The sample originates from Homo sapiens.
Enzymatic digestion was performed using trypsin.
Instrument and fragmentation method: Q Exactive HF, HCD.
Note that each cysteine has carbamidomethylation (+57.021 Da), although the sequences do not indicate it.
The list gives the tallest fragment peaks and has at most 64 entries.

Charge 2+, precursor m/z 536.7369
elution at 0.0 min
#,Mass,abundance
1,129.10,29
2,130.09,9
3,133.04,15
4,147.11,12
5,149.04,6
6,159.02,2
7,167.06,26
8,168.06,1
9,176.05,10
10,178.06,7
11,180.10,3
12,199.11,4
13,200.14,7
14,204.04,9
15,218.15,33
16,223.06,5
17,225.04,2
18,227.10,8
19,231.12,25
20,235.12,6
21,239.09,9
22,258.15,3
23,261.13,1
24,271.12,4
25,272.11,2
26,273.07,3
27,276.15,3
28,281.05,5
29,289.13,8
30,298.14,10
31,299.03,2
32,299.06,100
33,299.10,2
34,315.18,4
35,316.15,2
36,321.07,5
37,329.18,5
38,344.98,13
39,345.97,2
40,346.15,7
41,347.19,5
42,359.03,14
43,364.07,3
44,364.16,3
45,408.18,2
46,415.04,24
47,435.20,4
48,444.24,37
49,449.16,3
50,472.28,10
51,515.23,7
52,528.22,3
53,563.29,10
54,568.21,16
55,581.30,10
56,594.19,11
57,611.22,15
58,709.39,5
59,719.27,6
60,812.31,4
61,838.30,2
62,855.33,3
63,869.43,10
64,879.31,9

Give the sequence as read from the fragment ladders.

At charge 2+, a precursor m/z of 536.7369 gives a neutral mass of 1071.459 Da.

The y ladder begins at 19.018 (water plus a proton) and is read from the C-terminus:
y1 147.11: +128.09 = K
y2 218.15: +71.04 = A
y3 347.19: +129.04 = E
y4 444.24: +97.05 = P
y5 581.30: +137.06 = H
y6 709.39: +128.09 = K
y7 869.43: +160.04 = C(+57.02)
Interval from the last y ion to the full peptide (MH+): 203.04 = C(+57.02) with the terminal +43.01

b series, N-terminal residue first, counted from a proton (1.007):
b1 204.04: +203.03 = C(+57.02) with the terminal +43.01
b2 364.07: +160.03 = C(+57.02)

For the matched peptide, [Carbamyl]-CCKHPEAK, the calculated mass is 1071.459 Da.

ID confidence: 90%
Peak identities: {"y4": 444.24, "y2": 218.15, "y1-H2O": 129.10, "b4-H2O": 611.22, "imm C(cam)": 133.04, "y1": 147.11, "y5": 581.30, "y5-H2O": 563.29, "a1": 176.05, "y7": 869.43, "int PEA": 298.14, "b1": 204.04, "y1-NH3": 130.09, "int HPE-H2O": 346.15, "y2-H2O": 200.14, "y6": 709.39, "y3": 347.19, "y3-H2O": 329.18, "b2": 364.07, "prec-NH3++": 528.22, "int HPE": 364.16, "b6-NH3": 838.30}